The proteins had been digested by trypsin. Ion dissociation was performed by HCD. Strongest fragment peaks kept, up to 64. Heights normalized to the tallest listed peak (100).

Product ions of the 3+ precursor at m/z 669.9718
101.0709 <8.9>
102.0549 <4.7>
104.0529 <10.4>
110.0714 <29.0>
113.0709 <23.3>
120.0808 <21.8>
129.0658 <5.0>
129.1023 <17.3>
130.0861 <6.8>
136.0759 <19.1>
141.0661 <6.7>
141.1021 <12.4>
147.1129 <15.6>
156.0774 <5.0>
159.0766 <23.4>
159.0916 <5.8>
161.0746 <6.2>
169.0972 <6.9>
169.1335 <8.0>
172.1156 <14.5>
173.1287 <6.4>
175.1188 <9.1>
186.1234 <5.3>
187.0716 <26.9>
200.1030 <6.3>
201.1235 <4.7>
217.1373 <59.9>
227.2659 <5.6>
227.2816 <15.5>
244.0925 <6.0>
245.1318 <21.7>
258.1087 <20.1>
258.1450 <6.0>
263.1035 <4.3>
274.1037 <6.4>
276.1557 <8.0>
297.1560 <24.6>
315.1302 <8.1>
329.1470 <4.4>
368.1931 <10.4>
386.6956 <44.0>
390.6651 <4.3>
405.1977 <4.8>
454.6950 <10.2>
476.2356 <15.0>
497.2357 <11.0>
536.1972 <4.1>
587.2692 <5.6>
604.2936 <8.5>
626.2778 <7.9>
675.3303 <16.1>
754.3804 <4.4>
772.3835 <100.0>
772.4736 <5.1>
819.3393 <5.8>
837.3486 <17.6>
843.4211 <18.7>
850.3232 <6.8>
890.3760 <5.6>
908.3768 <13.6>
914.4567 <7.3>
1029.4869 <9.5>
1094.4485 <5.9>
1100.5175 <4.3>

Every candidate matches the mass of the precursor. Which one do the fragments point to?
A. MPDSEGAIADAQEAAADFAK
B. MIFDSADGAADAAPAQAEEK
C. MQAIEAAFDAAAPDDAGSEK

B, peptide MIFDSADGAADAAPAQAEEK. Matching b and y ions: 2 for A, 16 for B and 2 for C.

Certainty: 0.99
Fragment matches: y7 (772.3835), a2 (217.1373), y7^2 (386.6956), internal-AD (187.0716), internal-PAQ (297.1560), internal-SA (159.0766), imm(F) (120.0808), b2 (245.1318), internal-AAD (258.1087), y8 (843.4211), b8 (837.3486), y1-H2O (129.1023), y6 (675.3303), y1 (147.1129), y4 (476.2356), b9 (908.3768), internal-AP-CO (141.1021), internal-PAQAE (497.2357), internal-APAQ (368.1931), imm(M) (104.0529), y10 (1029.4869), imm(Q) (101.0709), y5 (604.2936), internal-ADGA (315.1302), y2 (276.1557), internal-PAQAEE (626.2778), y9 (914.4567), internal-AP (169.0972), y1-NH3 (130.0861), internal-SA-H2O (141.0661), internal-DSA (274.1037), internal-AQ (200.1030), internal-ADG (244.0925), y2-H2O (258.1450), b11 (1094.4485), b8-H2O (819.3393), b9-H2O (890.3760), y5-NH3 (587.2692), internal-GA (129.0658), y3 (405.1977), imm(E) (102.0549), internal-QAE (329.1470), y7-H2O (754.3804), internal-FD (263.1035), y11 (1100.5175)